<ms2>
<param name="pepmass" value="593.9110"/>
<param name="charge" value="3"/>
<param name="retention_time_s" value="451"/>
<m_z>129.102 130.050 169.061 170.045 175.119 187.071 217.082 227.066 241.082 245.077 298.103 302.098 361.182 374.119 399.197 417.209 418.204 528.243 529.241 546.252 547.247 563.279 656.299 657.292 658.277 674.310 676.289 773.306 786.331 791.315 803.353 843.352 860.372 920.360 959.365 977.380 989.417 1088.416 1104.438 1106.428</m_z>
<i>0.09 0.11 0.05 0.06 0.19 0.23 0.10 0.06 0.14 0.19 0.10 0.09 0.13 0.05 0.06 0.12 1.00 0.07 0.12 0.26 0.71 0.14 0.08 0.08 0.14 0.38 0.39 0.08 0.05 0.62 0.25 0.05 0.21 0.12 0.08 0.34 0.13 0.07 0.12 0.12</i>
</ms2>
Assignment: KGSGSEQEGEDEEGGER
P(correct): 0.90
Formula: C67H106N22O35
Calculated monoisotopic mass: 1778.7191 Da
Precursor error: -4.4 ppm
Protein match: RNA polymerase-associated protein CTR9 homolog (CTR9, Q6PD62)
Neutral mass: 1778.711 Da
Marked peaks: {"int EG-H2O": 169.061, "y1": 175.119, "int EG": 187.071, "int SE": 217.082, "int ED-H2O": 227.066, "int ED": 245.077, "int GED": 302.098, "y3": 361.182, "int EDE": 374.119, "b5-H2O": 399.197, "b5": 417.209, "y4": 418.204, "b6-H2O": 528.243, "y5-H2O": 529.241, "b6": 546.252, "y5": 547.247, "b7-H2O": 656.299, "y6-H2O": 658.277, "b7": 674.310, "y6": 676.289, "y7-H2O": 773.306, "b8-NH3": 786.331, "y7": 791.315, "b8": 803.353, "b9-NH3": 843.352, "b9": 860.372, "y8": 920.360, "y9-H2O": 959.365, "y9": 977.380, "b10": 989.417, "y10-H2O": 1088.416, "b11": 1104.438, "y10": 1106.428}

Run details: Biological source: Homo sapiens. Experimental condition: strain: LoVo. The proteins were cleaved with trypsin. Fragmented using HCD.